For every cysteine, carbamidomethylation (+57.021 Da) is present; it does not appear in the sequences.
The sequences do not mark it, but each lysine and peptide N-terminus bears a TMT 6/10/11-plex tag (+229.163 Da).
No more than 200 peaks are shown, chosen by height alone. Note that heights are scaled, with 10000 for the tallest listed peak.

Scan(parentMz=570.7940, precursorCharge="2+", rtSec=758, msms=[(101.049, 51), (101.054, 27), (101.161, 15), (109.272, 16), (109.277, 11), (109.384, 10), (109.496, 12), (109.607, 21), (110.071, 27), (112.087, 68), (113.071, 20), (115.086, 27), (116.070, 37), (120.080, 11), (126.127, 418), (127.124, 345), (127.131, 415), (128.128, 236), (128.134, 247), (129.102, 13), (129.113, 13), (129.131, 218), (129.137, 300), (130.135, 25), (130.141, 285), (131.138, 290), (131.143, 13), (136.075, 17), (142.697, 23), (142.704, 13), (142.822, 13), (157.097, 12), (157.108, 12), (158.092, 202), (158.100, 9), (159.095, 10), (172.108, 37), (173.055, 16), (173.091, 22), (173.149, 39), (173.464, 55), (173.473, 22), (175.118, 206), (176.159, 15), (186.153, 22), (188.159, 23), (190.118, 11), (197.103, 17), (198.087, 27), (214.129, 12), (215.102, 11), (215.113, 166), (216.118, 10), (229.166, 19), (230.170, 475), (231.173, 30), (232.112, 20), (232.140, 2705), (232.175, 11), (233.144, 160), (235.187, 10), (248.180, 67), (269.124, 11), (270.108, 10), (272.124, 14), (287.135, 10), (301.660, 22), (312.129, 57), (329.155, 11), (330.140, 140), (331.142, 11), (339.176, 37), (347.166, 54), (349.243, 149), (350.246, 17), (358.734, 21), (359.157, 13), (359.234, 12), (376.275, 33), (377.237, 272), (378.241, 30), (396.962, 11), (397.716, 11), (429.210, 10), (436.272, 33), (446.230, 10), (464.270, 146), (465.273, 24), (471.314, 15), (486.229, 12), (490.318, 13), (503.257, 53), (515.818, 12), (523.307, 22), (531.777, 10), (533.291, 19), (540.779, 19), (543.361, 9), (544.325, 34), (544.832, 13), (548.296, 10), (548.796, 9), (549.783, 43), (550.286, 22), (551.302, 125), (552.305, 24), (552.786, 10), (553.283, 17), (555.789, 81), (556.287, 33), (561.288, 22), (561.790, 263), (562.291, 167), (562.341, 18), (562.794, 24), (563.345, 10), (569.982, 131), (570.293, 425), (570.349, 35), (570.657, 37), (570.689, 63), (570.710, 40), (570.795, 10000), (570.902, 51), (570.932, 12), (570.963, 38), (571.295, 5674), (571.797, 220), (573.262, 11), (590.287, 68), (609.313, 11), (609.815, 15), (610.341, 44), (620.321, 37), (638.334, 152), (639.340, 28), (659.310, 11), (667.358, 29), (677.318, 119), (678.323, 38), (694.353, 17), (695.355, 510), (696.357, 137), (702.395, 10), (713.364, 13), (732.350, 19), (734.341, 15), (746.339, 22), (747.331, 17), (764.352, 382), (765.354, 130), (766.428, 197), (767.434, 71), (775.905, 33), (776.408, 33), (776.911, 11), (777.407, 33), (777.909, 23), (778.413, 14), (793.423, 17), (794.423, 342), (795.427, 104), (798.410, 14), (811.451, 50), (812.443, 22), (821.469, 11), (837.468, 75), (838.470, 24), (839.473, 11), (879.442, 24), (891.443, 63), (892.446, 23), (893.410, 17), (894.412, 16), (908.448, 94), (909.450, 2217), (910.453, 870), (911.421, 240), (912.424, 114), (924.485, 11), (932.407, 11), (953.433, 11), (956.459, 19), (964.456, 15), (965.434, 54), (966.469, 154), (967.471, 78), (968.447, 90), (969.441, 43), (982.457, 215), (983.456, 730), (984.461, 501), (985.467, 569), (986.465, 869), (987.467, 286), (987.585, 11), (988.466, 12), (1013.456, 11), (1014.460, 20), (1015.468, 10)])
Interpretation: FSSSGVDGR
Reliability: very strong, 99%
Precursor mass error: -3.5 ppm; Explained intensity: 66%; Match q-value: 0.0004; Protein match: Actin-related protein 2/3 complex subunit (CTHT_0054040, G0SBL8); Protein positions: 343-351; Neutral mass: 1139.573 Da; Stretches of unproven order: none
Annotated peaks: 112.087 imm. R-NH3, 120.080 imm. F, 126.127 tag reporter, 127.124 tag reporter, 127.131 tag reporter, 128.128 tag reporter, 128.134 tag reporter, 129.102 internal GV-CO, 129.113 imm. R, 129.131 tag reporter, 129.137 tag reporter, 130.135 tag reporter, 130.141 tag reporter, 131.138 tag reporter, 131.143 tag reporter, 157.097 internal GV, 157.108 y1-H2O, 158.092 y1-NH3, 159.095 y1-NH3 isotope, 173.055 internal DG, 175.118 y1, 214.129 y2-H2O, 215.102 internal VD, 215.113 y2-NH3, 216.118 y2-NH3 isotope, 230.170 cleaved tag, 231.173 cleaved tag isotope, 232.140 y2, 232.175 cleaved tag 2nd isotope, 233.144 y2 isotope, 272.124 internal GVD, 287.135 y6-NH3^2+, 329.155 y3-H2O, 330.140 y3-NH3, 331.142 y3-NH3 isotope, 347.166 y3, 349.243 a1, 350.246 a1 isotope, 359.157 internal SGVD, 377.237 b1, 378.241 b1 isotope, 429.210 y4-NH3, 436.272 a2, 446.230 y4, 464.270 b2, 465.273 b2 isotope, 486.229 y5-NH3, 503.257 y5, 523.307 a3, 533.291 b3-H2O, 551.302 b3, 552.305 b3 isotope, 561.790 precursor-H2O^2+, 562.291 precursor-H2O^2+ isotope, 562.794 precursor-H2O^2+ 2nd isotope, 570.795 precursor^2+, 573.262 y6-NH3, 590.287 y6, 610.341 a4, 620.321 b4-H2O, 638.334 b4, 639.340 b4 isotope, 659.310 y7-H2O, 667.358 a5, 677.318 y7, 678.323 y7 isotope, 695.355 b5, 696.357 b5 isotope, 746.339 y8-H2O, 747.331 y8-NH3, 764.352 y8, 765.354 y8 isotope, 766.428 a6, 767.434 a6 isotope, 794.423 b6, 795.427 b6 isotope, 891.443 b7-H2O, 892.446 b7-H2O isotope, 909.450 b7, 910.453 b7 isotope, 966.469 b8, 967.471 b8 isotope

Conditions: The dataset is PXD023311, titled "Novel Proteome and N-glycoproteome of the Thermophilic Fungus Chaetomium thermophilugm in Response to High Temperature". The analysed material came from Thermochaetoides thermophila. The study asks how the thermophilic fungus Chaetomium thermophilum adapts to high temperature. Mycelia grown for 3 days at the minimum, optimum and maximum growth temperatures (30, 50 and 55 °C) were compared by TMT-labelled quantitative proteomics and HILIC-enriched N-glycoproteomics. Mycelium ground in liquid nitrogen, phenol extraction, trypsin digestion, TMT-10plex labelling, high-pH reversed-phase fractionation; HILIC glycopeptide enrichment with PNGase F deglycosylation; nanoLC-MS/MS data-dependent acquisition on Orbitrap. Sample conditions: strain: CGMCC 3.17990; material: mycelium; medium: CCM medium; time: 3 days growth; temperature: 30, 50 and 55 °C mixed in one TMT set; fraction: 2. For digestion, trypsin was used. Acquired on Q Exactive Plus with HCD.